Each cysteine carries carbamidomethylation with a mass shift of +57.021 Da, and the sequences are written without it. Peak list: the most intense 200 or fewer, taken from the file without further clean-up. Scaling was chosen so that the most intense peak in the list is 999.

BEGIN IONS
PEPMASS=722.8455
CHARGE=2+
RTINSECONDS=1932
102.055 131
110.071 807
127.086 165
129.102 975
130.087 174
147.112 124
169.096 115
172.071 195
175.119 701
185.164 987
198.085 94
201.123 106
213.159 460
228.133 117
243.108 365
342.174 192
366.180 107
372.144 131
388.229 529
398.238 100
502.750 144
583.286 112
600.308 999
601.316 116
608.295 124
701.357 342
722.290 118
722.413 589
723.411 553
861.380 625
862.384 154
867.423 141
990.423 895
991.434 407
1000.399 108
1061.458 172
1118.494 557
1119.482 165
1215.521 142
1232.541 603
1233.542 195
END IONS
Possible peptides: {"VLNGAECTPDNVR": "99%"}
Chemical formula: C58H97N19O22S
Monoisotopic mass: 1443.6776 Da
Error: -0.8 ppm
Matched intensity: 65%
Bonds covered: 9 of 12
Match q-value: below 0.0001
Observed mass: 1443.676 Da
Stretches of unproven order: V1-L2, P9-D10, N11-V12
Peaks accounted for: 102.055 (imm E) | 172.071 (internal-NG) | 175.119 (y1) | 185.164 (a2) | 213.159 (b2) | 228.133 (internal-LN) | 243.108 (internal-NGA) | 342.174 (y6-H2O++) | 388.229 (y3) | 583.286 (y5-NH3) | 600.308 (y5) | 601.316 (y5 isotope) | 701.357 (y6) | 861.380 (y7) | 862.384 (y7 isotope) | 990.423 (y8) | 991.434 (y8 isotope) | 1061.458 (y9) | 1118.494 (y10) | 1215.521 (y11-NH3) | 1232.541 (y11) | 1233.542 (y11 isotope)

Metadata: Biological source: Dreissena polymorpha. The proteins had been digested by trypsin. The instrument was Q Exactive HF.